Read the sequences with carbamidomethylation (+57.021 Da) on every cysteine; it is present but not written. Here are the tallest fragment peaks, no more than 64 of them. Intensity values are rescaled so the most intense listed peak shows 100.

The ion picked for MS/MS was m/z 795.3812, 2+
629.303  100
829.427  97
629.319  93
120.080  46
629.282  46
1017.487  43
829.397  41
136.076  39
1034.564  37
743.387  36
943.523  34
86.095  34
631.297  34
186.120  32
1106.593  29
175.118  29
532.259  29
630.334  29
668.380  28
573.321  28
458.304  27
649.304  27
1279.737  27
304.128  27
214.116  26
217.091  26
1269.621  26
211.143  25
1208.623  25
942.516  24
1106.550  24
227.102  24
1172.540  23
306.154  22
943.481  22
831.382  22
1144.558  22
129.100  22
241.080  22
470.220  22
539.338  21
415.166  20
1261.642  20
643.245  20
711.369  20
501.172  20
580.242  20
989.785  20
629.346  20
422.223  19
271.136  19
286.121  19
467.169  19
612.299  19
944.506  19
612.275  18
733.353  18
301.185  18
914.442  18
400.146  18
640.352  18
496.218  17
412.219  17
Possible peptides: {"FSSYYLSLPPEMR": "99%"}
Bonds covered: 6 of 12
Source protein: Asparagine synthetase [glutamine-hydrolyzing] (ASNS, P08243)
Protein's organism: Homo sapiens
Matched peaks:
* 629.303 = y5
* 829.427 = y7
* 120.080 = Imm-F
* 136.076 = Imm-Y
* 86.095 = Imm-L/I
* 175.118 = y1
* 532.259 = y4
* 304.128 = b3-H2O
* 942.516 = y8
* 306.154 = y2
* 612.275 = y5-NH3

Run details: Organism(s): Homo sapiens. Shotgun proteome profiling of a human induced pluripotent stem cell line using a long monolithic silica C18 column without prefractionation. Replicate injections were measured to build a protein database; no experimental comparison is designed. Experimental condition: material: induced pluripotent stem cells; strain: 32R1-P32. Peptides were produced with trypsin as the protease. The instrument used was TripleTOF 5600.